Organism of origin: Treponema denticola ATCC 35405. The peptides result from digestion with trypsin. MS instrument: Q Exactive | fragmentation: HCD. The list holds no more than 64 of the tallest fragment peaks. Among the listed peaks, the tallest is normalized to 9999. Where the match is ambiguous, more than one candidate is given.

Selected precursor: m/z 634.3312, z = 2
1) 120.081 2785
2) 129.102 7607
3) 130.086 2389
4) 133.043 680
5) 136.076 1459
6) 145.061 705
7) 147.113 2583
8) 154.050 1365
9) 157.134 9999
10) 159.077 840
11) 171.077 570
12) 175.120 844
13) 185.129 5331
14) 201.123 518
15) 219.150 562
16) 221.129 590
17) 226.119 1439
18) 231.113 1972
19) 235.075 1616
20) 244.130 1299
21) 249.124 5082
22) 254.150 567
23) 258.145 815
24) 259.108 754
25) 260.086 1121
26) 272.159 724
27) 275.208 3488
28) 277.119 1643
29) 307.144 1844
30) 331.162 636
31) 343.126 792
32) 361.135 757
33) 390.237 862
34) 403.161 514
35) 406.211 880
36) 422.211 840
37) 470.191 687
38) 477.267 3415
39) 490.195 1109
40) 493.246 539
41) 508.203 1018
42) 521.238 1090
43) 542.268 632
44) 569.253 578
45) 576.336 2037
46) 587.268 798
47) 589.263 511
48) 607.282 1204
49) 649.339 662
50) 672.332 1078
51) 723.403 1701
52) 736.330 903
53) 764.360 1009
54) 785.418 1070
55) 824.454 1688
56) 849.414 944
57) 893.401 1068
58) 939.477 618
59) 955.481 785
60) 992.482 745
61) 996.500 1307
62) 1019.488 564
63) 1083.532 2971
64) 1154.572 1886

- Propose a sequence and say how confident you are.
  IASGDTFVSDKK - very high, 99%

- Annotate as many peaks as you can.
  m/z 147.113: y1+
m/z 275.208: y2+
m/z 390.237: y3+
m/z 477.267: y4+
m/z 576.336: y5+
m/z 723.403: y6+
m/z 824.454: y7+
m/z 939.477: y8+
m/z 996.500: y9+
m/z 1083.532: y10+
m/z 542.268: y10++
m/z 1154.572: y11+
m/z 185.129: b2+
m/z 272.159: b3+
m/z 129.102: y1-H2O+
m/z 130.086: y1-NH3+
m/z 254.150: b3-H2O+
m/z 157.134: a2+
m/z 145.061: int. SG
m/z 159.077: int. AS
m/z 221.129: int. TF-CO
m/z 231.113: int. TF-H2O
m/z 244.130: int. DK
m/z 249.124: int. TF
m/z 260.086: int. SGD
m/z 331.162: int. SDK
m/z 361.135: int. SGDT
m/z 120.081: imm(F)

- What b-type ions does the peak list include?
  b2 and b3.

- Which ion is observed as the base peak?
  Ion a2+ is the peak at m/z 157.134: the first 2 residues (IA), charge 1+, minus CO.

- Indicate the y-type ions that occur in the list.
  y1, y2, y3, y4, y5, y6, y7, y8, y9, y10 and y11.

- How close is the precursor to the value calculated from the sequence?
  m/z (calc) = 634.3301; error = +1.8 ppm.